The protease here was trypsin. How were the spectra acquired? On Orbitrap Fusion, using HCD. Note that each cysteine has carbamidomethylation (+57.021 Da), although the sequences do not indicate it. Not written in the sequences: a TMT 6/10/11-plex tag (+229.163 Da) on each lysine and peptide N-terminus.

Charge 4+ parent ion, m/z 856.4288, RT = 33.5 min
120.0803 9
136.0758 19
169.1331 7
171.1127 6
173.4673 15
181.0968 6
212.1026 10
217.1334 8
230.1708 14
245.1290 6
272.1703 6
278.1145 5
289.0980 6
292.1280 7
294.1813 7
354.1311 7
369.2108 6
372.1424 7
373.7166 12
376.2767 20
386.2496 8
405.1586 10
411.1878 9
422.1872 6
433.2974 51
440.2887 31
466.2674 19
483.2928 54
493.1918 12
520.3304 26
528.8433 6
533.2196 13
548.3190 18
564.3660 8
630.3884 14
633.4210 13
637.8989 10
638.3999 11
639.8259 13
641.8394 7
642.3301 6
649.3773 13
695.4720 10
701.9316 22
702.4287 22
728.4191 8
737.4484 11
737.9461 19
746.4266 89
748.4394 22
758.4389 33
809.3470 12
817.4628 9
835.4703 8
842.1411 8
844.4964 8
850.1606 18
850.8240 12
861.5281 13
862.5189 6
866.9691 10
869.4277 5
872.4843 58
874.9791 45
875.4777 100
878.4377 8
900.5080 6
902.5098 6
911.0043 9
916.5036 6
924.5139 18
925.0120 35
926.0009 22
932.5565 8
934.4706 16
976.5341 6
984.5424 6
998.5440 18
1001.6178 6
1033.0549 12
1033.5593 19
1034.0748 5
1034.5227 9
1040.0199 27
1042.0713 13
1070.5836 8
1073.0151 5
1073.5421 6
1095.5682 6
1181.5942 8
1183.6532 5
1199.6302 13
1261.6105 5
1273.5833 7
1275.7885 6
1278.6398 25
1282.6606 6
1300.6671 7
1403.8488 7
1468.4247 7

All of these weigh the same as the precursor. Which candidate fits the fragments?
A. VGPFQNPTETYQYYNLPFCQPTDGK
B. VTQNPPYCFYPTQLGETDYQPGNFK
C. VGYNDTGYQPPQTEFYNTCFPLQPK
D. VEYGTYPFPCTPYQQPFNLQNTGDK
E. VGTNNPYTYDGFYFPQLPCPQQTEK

A = VGPFQNPTETYQYYNLPFCQPTDGK. Looking at matched b and y ions, we get 16 for A, 1 for B, 1 for C, 3 for D and 1 for E.

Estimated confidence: high
Ion assignments: imm(F) = 120.0803; imm(Y) = 136.0758; whole tag = 230.1708; y(5)(2+) = 373.7166; y(1) = 376.2767; int. PFC = 405.1586; y(2) = 433.2974; int. PFCQ = 533.2196; y(3) = 548.3190; b(4) = 630.3884; y(9)(2+) = 639.8259; y(4) = 649.3773; y(5)-18 = 728.4191; y(5) = 746.4266; b(5) = 758.4389; b(6) = 872.4843; y(7) = 1034.5227; b(8) = 1070.5836; y(8) = 1181.5942; b(9) = 1199.6302; y(9)-17 = 1261.6105; y(9) = 1278.6398; b(10)-18 = 1282.6606; b(10) = 1300.6671